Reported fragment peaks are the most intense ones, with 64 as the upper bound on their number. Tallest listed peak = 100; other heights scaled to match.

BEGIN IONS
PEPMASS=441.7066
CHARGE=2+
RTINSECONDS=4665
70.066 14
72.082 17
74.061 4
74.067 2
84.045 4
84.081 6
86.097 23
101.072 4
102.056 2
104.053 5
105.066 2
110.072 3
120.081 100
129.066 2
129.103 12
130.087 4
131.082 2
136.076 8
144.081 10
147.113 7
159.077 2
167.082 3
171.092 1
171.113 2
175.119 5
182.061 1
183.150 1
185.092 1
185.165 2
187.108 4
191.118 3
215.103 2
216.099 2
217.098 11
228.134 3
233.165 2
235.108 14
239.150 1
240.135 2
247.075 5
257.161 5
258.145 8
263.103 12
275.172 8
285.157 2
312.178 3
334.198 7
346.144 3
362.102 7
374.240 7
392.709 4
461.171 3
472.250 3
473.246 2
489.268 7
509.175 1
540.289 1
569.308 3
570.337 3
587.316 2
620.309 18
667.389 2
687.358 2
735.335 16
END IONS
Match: FDMDVQK (prob. 99%)
Elemental formula: C38H59N9O13S | Calculated monoisotopic mass: 881.3953 Da | Mass error: +3.8 ppm | Intensity explained: 66% | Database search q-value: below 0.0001
Explained peaks:
- 72.082: Imm-V
- 84.045: Imm-Q-NH3
- 84.081: Imm-K-NH3
- 101.072: Imm-Q
- 104.053: Imm-M
- 120.081: Imm-F
- 129.103: y1-H2O
- 130.087: y1-NH3
- 147.113: y1
- 187.108: internal DV-CO
- 215.103: internal DV
- 228.134: internal VQ
- 235.108: a2
- 247.075: internal DM
- 257.161: y2-H2O
- 258.145: y2-NH3
- 263.103: b2
- 275.172: y2
- 346.144: internal MDV
- 362.102: internal DMD
- 374.240: y3
- 461.171: internal DMDV
- 489.268: y4
- 509.175: b4
- 620.309: y5
- 735.335: y6

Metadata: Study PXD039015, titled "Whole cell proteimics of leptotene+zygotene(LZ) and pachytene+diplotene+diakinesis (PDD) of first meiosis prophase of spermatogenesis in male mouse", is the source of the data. The biological material was derived from Mus musculus. Digestion was done with trypsin. Precursors were fragmented using HCD; instrument: Q Exactive Plus.